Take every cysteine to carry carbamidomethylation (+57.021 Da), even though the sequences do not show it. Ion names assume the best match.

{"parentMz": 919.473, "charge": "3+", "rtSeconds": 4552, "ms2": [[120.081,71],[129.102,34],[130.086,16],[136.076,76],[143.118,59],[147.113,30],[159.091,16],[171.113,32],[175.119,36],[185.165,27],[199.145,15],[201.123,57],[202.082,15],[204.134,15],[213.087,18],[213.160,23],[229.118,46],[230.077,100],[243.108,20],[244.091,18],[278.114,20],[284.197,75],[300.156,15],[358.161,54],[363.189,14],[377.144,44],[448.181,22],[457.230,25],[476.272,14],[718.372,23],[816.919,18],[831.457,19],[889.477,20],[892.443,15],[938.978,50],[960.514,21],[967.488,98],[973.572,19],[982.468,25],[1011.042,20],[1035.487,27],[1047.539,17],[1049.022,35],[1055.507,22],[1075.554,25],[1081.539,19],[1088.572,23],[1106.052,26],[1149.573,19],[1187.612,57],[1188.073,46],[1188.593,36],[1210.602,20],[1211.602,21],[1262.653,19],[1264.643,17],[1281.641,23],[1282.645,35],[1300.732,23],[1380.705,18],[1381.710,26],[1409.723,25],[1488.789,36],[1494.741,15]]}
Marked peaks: 175.12 (y1) | 718.37 (y6) | 831.46 (y7) | 973.57 (y8) | 816.92 (y14++) | 938.98 (y16++) | 967.49 (y17++) | 1049.02 (y18++) | 1106.05 (y19++) | 171.11 (b2) | 284.20 (b3) | 1282.65 (b23-H2O++) | 143.12 (a2) | 448.18 (internal FGNE) | 120.08 (immonium F) | 136.08 (immonium Y)
Peptide: GILVYNYGPFGNEEMVK(+14.02)IAEELTR [40%]; something else [60%]
Observed mass: 2755.397 Da

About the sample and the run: Conditions of this sample: organism: Metallosphaera javensis; material: whole cells; treatment: none (host monoculture). The protease here was trypsin. Instrument used: Orbitrap Exploris 480. Fragmentation used: HCD.